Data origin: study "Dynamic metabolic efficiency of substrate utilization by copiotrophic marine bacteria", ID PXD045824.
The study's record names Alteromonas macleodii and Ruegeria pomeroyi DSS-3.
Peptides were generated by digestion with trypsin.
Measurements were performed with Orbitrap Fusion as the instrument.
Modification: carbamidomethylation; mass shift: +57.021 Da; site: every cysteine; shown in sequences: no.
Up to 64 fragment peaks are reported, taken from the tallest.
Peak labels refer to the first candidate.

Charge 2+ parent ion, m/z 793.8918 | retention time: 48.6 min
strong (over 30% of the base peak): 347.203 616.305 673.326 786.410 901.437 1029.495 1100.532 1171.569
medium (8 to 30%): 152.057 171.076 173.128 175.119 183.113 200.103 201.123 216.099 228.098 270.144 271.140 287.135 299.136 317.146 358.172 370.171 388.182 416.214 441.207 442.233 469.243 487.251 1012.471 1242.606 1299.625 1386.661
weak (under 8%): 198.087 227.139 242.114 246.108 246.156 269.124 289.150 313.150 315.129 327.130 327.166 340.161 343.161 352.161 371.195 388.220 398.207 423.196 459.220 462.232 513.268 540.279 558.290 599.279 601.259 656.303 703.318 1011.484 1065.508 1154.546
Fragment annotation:
| m/z | ion |
|---|---|
| 175.12 | y1 +R |
| 246.16 | y2 +A |
| 347.20 | y3 +T |
| 462.23 | y4 +D |
| 616.31 | y6 +PG |
| 673.33 | y7 +G |
| 786.41 | y8 +L |
| 901.44 | y9 +D |
| 1029.50 | y10 +Q |
| 1100.53 | y11 +A |
| 1171.57 | y12 +A |
| 1242.61 | y13 +A |
| 1299.63 | y14 +G |
| 1386.66 | y15 +S |
| 201.12 | b2 +VT |
| 416.21 | b5 +SGA |
| 487.25 | b6 +A |
| 558.29 | b7 +A |
| 599.28 | y6-NH3 |
| 656.30 | y7-NH3 |
| 1011.48 | y10-H2O |
| 1012.47 | y10-NH3 |
| 1154.55 | y12-NH3 |
| 183.11 | b2-H2O |
| 270.14 | b3-H2O |
| 327.17 | b4-H2O |
| 398.21 | b5-H2O |
| 469.24 | b6-H2O |
| 540.28 | b7-H2O |
| 173.13 | a2 |
| 388.22 | a5 |
| 198.09 | int(SGA-H2O) |
| 200.10 | int(AQ) |
| 216.10 | int(SGA) |
| 228.10 | int(TSG-H2O) |
| 246.11 | int(TSG) |
| 271.14 | int(AAQ) |
| 287.14 | int(SGAA) |
| 315.13 | int(AQD) |
| 317.15 | int(TSGA) |
| 327.13 | int(GPGD) |
Candidates, best first:
- VTSGAAAQDLGPGDTAR	0.99
Mods: none; Precursor mass error: -0.4 ppm; Explained intensity: 83%; Cleavages seen: 14 of 16; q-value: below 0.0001; Protein match: DNA binding protein, putative (SPO0141, Q5LWU4); Taxon: Ruegeria pomeroyi; Measured neutral mass: 1585.769 Da; Order not shown by the fragments: V1-T2, P12-G13